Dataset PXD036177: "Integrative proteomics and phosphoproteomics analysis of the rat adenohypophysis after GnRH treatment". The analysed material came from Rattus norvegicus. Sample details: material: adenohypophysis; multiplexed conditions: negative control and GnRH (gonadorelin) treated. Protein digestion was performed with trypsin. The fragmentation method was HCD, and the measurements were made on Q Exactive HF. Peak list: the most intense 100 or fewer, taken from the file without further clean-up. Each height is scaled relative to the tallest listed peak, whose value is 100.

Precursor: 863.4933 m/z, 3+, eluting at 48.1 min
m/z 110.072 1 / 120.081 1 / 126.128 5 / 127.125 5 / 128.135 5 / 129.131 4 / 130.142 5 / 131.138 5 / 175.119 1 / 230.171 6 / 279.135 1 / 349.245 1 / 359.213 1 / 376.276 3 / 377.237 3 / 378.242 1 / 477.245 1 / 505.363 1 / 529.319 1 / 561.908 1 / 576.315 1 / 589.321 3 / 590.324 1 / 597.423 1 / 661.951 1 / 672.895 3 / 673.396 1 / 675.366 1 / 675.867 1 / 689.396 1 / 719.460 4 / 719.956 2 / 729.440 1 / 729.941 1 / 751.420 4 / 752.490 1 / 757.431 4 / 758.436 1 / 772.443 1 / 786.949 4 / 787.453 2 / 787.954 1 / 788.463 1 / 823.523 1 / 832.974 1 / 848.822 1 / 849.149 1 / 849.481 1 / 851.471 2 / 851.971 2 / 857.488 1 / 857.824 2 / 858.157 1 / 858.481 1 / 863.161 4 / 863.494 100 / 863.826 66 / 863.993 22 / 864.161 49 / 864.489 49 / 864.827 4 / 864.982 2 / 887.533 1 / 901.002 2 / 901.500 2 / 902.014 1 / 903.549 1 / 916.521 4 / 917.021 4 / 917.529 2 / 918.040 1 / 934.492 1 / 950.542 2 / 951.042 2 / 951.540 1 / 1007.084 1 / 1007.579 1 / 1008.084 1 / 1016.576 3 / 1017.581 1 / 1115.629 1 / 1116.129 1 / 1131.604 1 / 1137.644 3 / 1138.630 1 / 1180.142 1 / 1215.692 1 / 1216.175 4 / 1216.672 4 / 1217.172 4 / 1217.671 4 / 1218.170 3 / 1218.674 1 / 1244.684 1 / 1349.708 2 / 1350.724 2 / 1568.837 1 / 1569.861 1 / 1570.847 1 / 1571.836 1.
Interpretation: (tmt)-EGLLDK(tmt)TEIDEVVLVGGSTR
Chance of being right: 0.99
Other possibilities: none in contention
Mods: a TMT 6/10/11-plex tag on the N-terminus and a TMT 6/10/11-plex tag on K6
Mass error: +4.1 ppm
Matched intensity: 77%
Bonds covered: 12 of 19
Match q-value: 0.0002
Protein: Heat shock 70 kDa protein 13 (Hspa13, O35162)
Protein positions: 391-410
Species: Rattus norvegicus
Fragment assignments:
126.128	tag reporter
127.125	tag reporter
128.135	tag reporter
129.131	tag reporter
130.142	tag reporter
131.138	tag reporter
175.119	y1+
230.171	whole tag
359.213	b1+
477.245	y5+
529.319	b3+
576.315	y6+
672.895	b8++
673.396	b8++ iso1
689.396	y7+
729.440	b9++
729.941	b9++ iso1
757.431	b5+
758.436	b5+ iso1
786.949	b10++
787.453	b10++ iso1
787.954	b10++ iso2
851.471	b11++
851.971	b11++ iso1
857.488	parent-H2O+++
857.824	parent-H2O+++ iso1
858.157	parent-H2O+++ iso2
863.494	parent+++
863.826	parent+++ iso1
864.161	parent+++ iso2
864.489	parent+++ iso3
887.533	y9+
901.002	b12++
901.500	b12++ iso1
916.521	y15++
917.021	y15++ iso1
917.529	y15++ iso2
950.542	b13++
951.042	b13++ iso1
951.540	b13++ iso2
1007.084	b14++
1007.579	b14++ iso1
1008.084	b14++ iso2
1016.576	y10+
1017.581	y10+ iso1
1115.629	y19++
1116.129	y19++ iso1
1131.604	y11+
1244.684	y12+